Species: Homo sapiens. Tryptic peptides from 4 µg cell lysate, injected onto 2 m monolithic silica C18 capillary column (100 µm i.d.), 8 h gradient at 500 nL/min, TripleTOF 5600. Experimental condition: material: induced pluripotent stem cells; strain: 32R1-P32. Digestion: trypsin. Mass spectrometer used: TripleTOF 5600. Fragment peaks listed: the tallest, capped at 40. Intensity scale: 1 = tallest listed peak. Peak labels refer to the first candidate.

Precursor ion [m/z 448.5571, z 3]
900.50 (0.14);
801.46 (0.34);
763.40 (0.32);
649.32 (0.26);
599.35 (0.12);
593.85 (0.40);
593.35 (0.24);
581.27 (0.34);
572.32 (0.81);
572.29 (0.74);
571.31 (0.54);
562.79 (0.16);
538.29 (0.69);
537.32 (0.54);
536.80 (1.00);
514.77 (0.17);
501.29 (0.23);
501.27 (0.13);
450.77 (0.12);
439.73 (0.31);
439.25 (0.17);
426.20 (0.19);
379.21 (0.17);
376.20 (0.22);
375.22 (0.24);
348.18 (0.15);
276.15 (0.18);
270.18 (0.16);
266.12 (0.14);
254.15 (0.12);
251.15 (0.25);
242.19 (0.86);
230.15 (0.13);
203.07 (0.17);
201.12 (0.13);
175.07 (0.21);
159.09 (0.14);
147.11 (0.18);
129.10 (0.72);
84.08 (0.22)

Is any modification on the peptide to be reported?
None to report.

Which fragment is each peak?
147.11 y1
276.15 y2
375.22 y3
538.29 y4
763.40 y6
514.77 y8(2+)
571.31 y9(2+)
203.07 b2
581.27 b5
129.10 y1-H2O
649.32 y5-NH3
562.79 y9-NH3(2+)
175.07 a2
84.08 immonium K-NH3

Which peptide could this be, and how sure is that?
DSLHQPQYVEK
Confidence: 0.99

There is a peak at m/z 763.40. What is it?
It is y6 at m/z 763.40: the last 6 residues (PQYVEK), charge 1+.

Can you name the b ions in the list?
b2 and b5.

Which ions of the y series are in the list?
y1, y2, y3, y4, y6, y8 and y9.